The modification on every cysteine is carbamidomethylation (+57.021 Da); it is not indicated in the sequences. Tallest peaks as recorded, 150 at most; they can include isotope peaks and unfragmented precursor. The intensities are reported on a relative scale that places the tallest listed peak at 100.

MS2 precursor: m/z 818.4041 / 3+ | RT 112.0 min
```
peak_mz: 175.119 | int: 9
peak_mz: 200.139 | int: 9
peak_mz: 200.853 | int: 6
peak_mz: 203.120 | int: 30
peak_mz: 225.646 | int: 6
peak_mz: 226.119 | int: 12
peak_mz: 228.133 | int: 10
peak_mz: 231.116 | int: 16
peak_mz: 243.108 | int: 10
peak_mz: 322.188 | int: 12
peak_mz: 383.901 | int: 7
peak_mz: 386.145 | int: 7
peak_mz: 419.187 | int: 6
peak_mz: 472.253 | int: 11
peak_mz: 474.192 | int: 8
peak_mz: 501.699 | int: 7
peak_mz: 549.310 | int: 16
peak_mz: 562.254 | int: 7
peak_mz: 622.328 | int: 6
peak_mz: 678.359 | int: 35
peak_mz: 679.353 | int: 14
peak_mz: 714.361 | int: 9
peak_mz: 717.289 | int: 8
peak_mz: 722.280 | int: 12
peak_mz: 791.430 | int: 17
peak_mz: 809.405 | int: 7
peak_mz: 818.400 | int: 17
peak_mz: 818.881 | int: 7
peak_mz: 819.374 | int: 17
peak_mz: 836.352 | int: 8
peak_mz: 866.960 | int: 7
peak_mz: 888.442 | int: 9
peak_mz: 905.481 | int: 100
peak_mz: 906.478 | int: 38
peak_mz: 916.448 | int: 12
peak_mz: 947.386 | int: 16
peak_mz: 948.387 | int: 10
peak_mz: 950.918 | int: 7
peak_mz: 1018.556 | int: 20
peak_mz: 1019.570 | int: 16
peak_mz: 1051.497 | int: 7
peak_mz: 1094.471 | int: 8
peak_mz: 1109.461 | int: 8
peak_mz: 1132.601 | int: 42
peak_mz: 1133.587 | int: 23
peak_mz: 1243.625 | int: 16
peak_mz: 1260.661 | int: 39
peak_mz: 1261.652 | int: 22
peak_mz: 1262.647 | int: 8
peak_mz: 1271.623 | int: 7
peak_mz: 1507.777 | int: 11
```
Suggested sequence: MVTTECPQFVQNINIENLFR
Match probability: 99%
PTMs: only the fixed ones | Formula: C107H169N29O33S2 | Theoretical neutral mass: 2452.1879 Da | Error: +1.0 ppm | Matched intensity: 70% | Cleavages seen: 14 of 19 | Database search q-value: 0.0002 | Protein: Protein S100-A8 (S100a8, P27005) | Neutral mass: 2452.190 Da | Residues whose order the peaks leave open: M1-V2, T3-E5, P7-Q8, N17-L18
Peaks accounted for: y1 = 175.12 | y2 = 322.19 | y4 = 549.31 | y5 = 678.36 | y6 = 791.43 | y7 = 905.48 | y8 = 1018.56 | y9 = 1132.60 | y10 = 1260.66 | b2 = 231.12 | b5 = 562.25 | b6 = 722.28 | b8 = 947.39 | b9 = 1094.47 | y7-17 = 888.44 | y10-17 = 1243.63 | y10-17^2 = 622.33 | y13-17^2 = 809.41 | a2 = 203.12 | parent^3 = 818.40 | internal-VQ-28 = 200.14 | internal-PQ = 226.12 | internal-VQ = 228.13 | internal-QN = 243.11 | internal-CPQ = 386.15 | internal-PQFV = 472.25 | y7 iso1 = 906.48 | b8 iso1 = 948.39

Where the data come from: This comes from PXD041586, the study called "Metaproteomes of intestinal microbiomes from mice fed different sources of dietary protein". Conditions of this sample: strain: C57BL/6J; material: feces; treatment: 20% casein protein diet. The protein sample was treated with trypsin for digestion. The mass spectrometer used was Q Exactive HF, with HCD as the fragmentation method.